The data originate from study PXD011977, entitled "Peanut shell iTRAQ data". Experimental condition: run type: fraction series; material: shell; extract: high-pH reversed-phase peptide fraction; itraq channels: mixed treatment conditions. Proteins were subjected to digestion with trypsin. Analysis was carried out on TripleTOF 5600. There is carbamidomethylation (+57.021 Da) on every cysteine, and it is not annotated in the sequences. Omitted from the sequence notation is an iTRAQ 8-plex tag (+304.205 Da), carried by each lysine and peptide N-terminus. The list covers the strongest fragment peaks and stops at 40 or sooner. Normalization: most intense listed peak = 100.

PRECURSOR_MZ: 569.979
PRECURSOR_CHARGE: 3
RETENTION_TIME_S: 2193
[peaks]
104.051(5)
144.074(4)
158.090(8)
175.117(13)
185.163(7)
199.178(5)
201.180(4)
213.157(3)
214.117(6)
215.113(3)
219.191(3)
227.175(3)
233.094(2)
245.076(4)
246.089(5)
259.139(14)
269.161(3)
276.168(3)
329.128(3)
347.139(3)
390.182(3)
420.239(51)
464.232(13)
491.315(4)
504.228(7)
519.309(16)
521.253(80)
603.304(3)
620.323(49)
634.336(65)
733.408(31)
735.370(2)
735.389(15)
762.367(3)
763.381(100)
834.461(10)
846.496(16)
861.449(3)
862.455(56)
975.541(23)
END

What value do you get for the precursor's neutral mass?
1706.915 Da, which is the difference m/z − 1.00728 multiplied by 3.

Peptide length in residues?
Number of residues: 13.

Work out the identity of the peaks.
y1 (175.117) | y2 (276.168) | y4 (464.232) | y5 (521.253) | y6 (620.323) | y7 (733.408) | y8 (846.496) | b1 (420.239) | b2 (519.309) | b3 (634.336) | b4 (763.381) | b5 (862.455) | b6 (975.541) | y1-NH3 (158.090) | y2-NH3 (259.139) | y3-NH3 (390.182) | y5-NH3 (504.228) | y6-NH3 (603.304) | a2 (491.315) | a4 (735.389) | a5 (834.461) | LL internal (227.175) | DE internal (245.076) | GGMT internal (347.139) | immonium M (104.051)

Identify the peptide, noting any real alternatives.
DVDEVLLVGGMTR
Estimated confidence: confident

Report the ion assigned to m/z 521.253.
The ion y5 accounts for m/z 521.253: the last 5 residues (GGMTR), charge 1+.

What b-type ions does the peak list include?
b1, b2, b3, b4, b5 and b6.